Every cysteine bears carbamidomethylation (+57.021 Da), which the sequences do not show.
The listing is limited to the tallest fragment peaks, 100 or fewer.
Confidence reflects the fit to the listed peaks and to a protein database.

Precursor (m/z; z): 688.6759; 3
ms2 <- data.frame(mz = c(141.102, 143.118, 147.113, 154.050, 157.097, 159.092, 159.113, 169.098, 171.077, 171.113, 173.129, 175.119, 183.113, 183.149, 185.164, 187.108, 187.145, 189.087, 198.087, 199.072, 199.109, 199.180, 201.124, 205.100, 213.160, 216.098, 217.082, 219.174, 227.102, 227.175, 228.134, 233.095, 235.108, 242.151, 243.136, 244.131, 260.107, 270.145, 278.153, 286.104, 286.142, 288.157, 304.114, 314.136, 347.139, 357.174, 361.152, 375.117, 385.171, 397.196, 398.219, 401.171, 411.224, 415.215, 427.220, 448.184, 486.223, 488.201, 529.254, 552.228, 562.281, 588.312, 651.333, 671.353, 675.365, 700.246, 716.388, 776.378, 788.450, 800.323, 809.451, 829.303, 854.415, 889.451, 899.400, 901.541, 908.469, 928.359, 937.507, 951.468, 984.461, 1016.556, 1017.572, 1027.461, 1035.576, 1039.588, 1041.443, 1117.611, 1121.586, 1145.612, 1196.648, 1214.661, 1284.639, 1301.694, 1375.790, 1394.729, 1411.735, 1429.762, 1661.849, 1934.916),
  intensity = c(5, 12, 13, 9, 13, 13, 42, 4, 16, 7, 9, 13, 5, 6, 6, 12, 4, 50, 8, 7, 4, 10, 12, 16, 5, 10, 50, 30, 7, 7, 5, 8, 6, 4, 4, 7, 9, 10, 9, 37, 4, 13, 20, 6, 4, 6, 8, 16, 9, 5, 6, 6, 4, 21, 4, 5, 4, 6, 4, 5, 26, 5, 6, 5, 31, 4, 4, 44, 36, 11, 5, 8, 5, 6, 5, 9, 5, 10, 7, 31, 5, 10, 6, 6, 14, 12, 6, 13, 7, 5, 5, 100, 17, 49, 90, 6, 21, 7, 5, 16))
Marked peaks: 147.113 is y1 +K | 278.153 is y2 +M | 415.215 is y3 +H | 562.281 is y4 +F | 675.365 is y5 +L | 788.450 is y6 +L | 901.541 is y7 +I | 1016.556 is y8 +D | 1117.611 is y9 +T | 1214.661 is y10 +P | 1301.694 is y11 +S | 1429.762 is y12 +Q | 1661.849 is y14 +TM | 217.082 is b2 +SE | 304.114 is b3 +S | 1196.648 is y10-H2O | 1411.735 is y12-H2O | 199.072 is b2-H2O | 286.104 is b3-H2O | 385.171 is b4-H2O | 486.223 is b5-H2O | 189.087 is a2 | 159.113 is SV-CO internal | 169.098 is SV-H2O internal | 171.113 is PT-CO internal | 173.129 is VT-CO internal | 183.113 is VT-H2O internal | 187.108 is SV internal | 198.087 is QS-H2O internal | 199.109 is PT internal | 199.180 is IL-CO internal | 201.124 is VT internal | 205.100 is TM-CO internal | 216.098 is QS internal | 227.175 is IL internal | 233.095 is TM internal | 260.107 is MQ internal | 270.145 is SVT-H2O internal | 286.142 is SPT internal | 288.157 is SVT internal | 314.136 is PTD internal | 347.139 is MQS internal | 361.152 is TMQ internal | 398.219 is LFH internal | 427.220 is PTDI internal | 448.184 is TMQS internal
Potential peptides: {"SESVTMQSPTDILLFHMK": "99%"}
Explained intensity: 57% | Protein match: Collagen alpha-2(VI) chain (COL6A2, P12110) | Termini: one end was not made by the enzyme | Order not fixed by the main ion series: S1-E2, T5-M6

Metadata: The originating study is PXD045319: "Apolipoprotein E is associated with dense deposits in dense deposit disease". Sample origin: Homo sapiens. Proteins were proteolysed with trypsin.